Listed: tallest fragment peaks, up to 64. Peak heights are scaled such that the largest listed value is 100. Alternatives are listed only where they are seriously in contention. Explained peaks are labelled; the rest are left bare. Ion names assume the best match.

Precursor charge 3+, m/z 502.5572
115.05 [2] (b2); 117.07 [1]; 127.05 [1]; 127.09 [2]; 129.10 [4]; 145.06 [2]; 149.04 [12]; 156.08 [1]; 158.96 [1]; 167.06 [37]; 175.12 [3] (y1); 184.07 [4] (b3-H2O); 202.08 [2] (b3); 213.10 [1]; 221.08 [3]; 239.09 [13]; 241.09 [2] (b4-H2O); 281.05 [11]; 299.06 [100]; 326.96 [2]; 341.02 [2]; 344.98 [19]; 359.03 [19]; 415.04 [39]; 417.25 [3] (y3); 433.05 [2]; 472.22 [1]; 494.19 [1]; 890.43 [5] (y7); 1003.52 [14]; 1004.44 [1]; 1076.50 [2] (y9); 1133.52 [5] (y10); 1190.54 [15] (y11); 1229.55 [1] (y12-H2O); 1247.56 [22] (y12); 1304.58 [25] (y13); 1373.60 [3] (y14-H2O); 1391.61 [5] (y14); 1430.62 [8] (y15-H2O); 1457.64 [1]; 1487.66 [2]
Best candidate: GGSGGGGGESRDDIER 99%
PTMs: none | Calculated monoisotopic mass: 1504.6502 Da | Mass error: -0.3 ppm | Backbone bonds with an ion: 9 of 15 | Source protein: Putative ammonia monooxygenase-associated protein (amoX, A0A060HKG4) | Residues: 14-29 | Species: Nitrososphaera viennensis | Order taken from the database: G8-E9, S10-D13, I14-E15

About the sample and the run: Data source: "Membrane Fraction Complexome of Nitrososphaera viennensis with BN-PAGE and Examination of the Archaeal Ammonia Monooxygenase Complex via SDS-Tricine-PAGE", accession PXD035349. Source species: Nitrososphaera viennensis EN76. The study characterises the membrane protein complexes of the ammonia-oxidizing archaeon Nitrososphaera viennensis to determine the subunit composition of the ammonia monooxygenase (AMO) complex. Membrane proteins from bioreactor-grown cells were separated by blue native PAGE, and gel bands were analysed by proteomics. The main AMO band was further resolved by SDS-Tricine-PAGE, and an AmoC band was digested with trypsin, chymotrypsin or GluC to distinguish AmoC homologs. Sample details: strain: EN76; material: membrane fraction; medium: freshwater medium with ammonium chloride and pyruvate; setting: continuous bioreactor culture; extract: n-dodecyl-beta-D-maltoside solubilised membrane proteins, gel bands. The protease here was trypsin. MS instrument: Q Exactive HF. Note that fragments of known charge are reported as if singly charged.